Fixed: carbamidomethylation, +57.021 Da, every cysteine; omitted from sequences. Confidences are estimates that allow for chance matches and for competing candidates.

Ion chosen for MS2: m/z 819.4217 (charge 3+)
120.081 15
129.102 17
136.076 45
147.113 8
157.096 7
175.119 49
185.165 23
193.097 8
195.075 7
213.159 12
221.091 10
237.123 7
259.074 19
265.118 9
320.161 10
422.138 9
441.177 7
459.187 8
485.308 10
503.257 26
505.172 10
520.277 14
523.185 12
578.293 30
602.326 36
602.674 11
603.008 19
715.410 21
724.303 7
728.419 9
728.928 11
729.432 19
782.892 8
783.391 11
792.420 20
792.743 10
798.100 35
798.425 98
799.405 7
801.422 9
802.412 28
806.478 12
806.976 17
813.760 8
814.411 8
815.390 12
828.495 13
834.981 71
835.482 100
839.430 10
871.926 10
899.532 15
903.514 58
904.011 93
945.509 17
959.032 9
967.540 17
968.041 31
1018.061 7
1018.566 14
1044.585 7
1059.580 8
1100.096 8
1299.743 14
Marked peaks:
  835.482 y17^2 13C
  904.011 y18^2 13C
  834.981 y17^2
  903.514 y18^2
  175.119 y1
  136.076 imm. Y
  602.326 y6
  968.041 y19^2 13C
  503.257 y5
  715.410 y7
  259.074 b2
  967.540 y19^2
  806.976 y16^2 13C
  899.532 y9
  120.081 imm. F
  1018.566 y20^2 13C
  1299.743 y13
  828.495 y8
  523.185 b4
  806.478 y16^2
  505.172 b4-18
  728.419 y14^2
  422.138 b3
  959.032 y19-17^2
  459.187 b4-64
  1018.061 y20^2
  724.303 b6-64
  195.075 b2-64
Potential peptides:
1) (pyro)-QM(ox)YTQHGGVRPFGVALIVGGVDR (0.99)
Modifications: cyclisation to pyroglutamate on the N-terminus and oxidation on M2
Elemental formula: C109H170N32O31S
Monoisotopic mass: 2455.2430 Da
Share of listed intensity explained: 58%
Cleavages seen: 14 of 22
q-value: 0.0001
Precursor neutral mass: 2455.243 Da

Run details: Recorded for this sample: organism: Metallosphaera javensis; material: whole cells; treatment: none (host monoculture). Digestion was done with trypsin. Acquisition details: instrument Orbitrap Exploris 480, fragmentation HCD.